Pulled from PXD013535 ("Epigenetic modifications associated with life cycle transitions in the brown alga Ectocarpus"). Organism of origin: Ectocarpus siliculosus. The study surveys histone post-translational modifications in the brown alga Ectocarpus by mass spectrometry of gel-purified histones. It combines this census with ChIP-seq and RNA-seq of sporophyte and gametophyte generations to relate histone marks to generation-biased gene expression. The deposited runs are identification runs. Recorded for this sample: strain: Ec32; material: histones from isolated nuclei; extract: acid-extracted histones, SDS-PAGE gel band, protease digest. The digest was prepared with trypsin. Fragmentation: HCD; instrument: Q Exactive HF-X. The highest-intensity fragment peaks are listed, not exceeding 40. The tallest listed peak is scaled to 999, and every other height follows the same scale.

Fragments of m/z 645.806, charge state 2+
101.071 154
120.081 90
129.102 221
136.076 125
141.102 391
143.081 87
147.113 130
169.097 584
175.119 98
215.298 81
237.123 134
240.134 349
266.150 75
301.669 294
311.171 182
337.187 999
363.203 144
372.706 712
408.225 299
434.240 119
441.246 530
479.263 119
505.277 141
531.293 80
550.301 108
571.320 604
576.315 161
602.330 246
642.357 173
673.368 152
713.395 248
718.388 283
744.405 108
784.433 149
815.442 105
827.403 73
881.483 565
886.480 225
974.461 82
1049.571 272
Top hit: STQFLM[+15.9949]EYQK
Confidence: 90%
Modifications: oxidation on M6
Molecular formula: C57H87N13O19S
Calculated mass: 1289.5962 Da
Backbone bonds with an ion: 3 of 9
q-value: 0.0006
Protein match: RuvB-like helicase (Esi_0254_0027, D8LJG0)
Position in protein: 438-447
Species: Ectocarpus siliculosus
Precursor neutral mass: 1289.597 Da
Residues the ladder does not order: S1-Q3, L5-Q9
Fragment assignments: {"101.07": "Q immonium", "120.08": "F immonium", "129.10": "y1-H2O", "136.08": "Y immonium", "147.11": "y1", "827.40": "y6", "974.46": "y7"}